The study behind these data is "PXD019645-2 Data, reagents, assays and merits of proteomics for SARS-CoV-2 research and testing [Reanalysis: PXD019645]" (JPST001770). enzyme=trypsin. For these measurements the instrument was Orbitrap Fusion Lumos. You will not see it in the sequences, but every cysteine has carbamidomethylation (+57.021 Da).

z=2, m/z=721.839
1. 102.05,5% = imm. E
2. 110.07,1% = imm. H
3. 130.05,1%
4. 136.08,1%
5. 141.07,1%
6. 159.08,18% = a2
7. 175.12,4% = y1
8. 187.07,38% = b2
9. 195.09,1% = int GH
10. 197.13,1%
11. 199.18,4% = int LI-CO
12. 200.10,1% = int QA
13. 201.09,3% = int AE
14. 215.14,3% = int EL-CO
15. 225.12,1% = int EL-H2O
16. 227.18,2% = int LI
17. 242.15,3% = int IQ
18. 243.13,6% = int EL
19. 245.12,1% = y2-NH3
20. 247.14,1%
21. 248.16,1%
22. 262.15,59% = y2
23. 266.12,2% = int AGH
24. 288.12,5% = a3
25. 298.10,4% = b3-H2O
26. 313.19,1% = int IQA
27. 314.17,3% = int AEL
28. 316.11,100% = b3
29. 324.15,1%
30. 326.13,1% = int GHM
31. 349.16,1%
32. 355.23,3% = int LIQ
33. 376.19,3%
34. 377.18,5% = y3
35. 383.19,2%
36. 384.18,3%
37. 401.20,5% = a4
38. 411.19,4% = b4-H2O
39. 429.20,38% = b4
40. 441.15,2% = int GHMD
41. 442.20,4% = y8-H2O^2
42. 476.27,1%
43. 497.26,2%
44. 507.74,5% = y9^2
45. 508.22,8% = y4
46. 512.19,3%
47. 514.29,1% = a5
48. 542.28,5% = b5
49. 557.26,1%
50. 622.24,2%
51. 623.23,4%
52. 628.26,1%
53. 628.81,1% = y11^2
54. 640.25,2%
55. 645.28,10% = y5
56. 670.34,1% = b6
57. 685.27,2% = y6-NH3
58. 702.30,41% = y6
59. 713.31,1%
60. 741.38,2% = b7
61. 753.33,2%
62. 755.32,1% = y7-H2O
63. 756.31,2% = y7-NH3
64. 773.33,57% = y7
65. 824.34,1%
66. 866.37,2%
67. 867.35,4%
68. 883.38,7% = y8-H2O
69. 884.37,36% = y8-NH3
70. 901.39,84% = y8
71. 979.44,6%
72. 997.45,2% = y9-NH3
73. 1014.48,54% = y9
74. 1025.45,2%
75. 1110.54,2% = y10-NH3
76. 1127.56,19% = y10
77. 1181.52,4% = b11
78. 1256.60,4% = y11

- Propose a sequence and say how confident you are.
  - DAELIQAGHMDSR - 0.99

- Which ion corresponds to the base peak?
  m/z 316.11: b3, the first 3 residues (DAE), charge 1+.